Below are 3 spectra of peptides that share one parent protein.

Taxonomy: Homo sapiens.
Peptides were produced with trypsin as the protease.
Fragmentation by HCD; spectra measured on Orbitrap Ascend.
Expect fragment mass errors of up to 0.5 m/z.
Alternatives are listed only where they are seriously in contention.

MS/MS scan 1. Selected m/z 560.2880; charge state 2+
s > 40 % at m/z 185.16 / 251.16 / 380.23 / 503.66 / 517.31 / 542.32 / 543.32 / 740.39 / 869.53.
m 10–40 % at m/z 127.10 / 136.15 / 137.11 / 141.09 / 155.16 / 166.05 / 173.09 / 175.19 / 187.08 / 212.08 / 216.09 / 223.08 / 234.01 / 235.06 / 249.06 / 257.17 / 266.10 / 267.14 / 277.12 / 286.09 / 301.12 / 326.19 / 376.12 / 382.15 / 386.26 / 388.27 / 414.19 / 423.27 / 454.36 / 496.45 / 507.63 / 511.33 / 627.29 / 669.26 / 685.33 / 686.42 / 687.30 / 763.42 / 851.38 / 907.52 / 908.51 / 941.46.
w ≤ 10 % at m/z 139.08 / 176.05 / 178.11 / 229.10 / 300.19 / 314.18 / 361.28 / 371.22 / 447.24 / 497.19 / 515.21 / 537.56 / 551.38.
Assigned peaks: 155.16 [y1]; 212.08 [y2]; 511.33 [y5]; 669.26 [y7]; 740.39 [y8]; 869.53 [y9]; 503.66 [y10++]; 251.16 [b2]; 137.11 [y1-H2O]; 851.38 [y9-H2O]; 223.08 [a2]; 423.27 [a4]; 380.23 [y4 or b3]; 551.38 [parent-H2O++]
Top hit: IHEATGMPAGK(+8) (prob. 0.99)

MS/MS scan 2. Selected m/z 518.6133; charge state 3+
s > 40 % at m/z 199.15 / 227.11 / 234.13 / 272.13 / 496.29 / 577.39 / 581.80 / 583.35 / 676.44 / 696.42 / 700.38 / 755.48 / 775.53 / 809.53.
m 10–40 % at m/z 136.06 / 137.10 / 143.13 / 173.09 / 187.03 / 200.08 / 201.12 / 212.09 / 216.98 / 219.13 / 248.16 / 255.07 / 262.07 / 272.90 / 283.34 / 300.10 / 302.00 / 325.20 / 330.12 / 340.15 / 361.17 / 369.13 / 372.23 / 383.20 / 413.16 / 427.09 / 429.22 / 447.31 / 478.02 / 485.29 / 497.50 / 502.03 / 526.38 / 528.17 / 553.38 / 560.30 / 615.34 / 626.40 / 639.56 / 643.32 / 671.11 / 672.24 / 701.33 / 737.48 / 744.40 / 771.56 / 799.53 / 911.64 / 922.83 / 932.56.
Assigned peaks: 212.09 [y2]; 325.20 [y3]; 626.40 [y6]; 755.48 [y7]; 911.64 [y9]; 383.20 [b3]; 496.29 [b4]; 643.32 [b5]; 799.53 [b7]; 615.34 [b11++ or a5]; 672.24 [b12++ or a6]; 700.38 [b6 or b13++]
Top hit: R(+10)TDIFGVEETAIGK(+8) (prob. 0.99)

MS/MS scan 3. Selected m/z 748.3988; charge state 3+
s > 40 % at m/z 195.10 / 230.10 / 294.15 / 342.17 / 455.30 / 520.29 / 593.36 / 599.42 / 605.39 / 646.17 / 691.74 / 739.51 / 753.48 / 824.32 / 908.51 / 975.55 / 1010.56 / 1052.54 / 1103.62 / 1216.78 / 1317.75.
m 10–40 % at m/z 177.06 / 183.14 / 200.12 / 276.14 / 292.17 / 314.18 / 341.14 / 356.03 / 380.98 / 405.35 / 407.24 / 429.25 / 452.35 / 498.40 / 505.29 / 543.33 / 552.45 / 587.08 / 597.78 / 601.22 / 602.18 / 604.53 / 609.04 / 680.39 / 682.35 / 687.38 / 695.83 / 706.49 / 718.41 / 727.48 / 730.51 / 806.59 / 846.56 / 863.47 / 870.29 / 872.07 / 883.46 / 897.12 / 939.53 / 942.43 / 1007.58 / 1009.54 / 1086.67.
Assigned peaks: 292.17 [y2]; 405.35 [y3]; 605.39 [y5]; 718.41 [y6]; 846.56 [y7]; 975.55 [y8]; 1103.62 [y9]; 552.45 [y9++]; 1216.78 [y10]; 609.04 [y10++]; 1317.75 [y11]; 1007.58 [y18++]; 230.10 [b2]; 429.25 [b4]; 505.29 [b10-H2O++]
Top hit: TQQAAQANITLQEQIEAIHK(+8) (prob. 0.99)

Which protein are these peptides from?
Splicing factor 3A subunit 1 (SF3A1, Q15459).

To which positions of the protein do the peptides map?
RTDIFGVEETAIGK (473-486), TQQAAQANITLQEQIEAIHK (512-531), IHEATGMPAGK (744-754).

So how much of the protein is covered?
Residue count: 45 covered of 793 total (6%).